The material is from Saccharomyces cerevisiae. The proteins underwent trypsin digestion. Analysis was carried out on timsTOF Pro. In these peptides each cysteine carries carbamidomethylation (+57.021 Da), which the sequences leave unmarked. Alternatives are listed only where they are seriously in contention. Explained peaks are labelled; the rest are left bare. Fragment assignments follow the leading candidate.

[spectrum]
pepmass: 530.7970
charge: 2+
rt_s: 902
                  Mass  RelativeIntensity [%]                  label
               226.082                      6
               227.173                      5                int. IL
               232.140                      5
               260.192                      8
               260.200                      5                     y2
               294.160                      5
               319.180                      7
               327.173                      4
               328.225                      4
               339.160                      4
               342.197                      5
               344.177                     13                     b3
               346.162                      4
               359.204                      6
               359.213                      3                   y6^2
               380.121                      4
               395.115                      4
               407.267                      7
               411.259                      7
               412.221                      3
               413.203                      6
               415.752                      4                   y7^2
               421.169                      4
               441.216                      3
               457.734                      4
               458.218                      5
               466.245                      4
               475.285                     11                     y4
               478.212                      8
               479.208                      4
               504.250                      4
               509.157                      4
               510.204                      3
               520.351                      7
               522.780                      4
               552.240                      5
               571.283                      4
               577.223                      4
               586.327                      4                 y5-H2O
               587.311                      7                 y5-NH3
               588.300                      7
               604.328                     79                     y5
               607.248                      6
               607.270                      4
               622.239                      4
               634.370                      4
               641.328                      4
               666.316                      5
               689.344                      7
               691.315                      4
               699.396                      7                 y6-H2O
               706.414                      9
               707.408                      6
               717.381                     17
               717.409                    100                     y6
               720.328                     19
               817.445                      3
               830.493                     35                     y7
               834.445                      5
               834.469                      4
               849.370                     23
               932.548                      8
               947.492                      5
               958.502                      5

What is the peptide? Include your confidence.
ETILENTLK
Posterior probability: 0.99

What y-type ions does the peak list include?
y2, y4, y5, y6 and y7.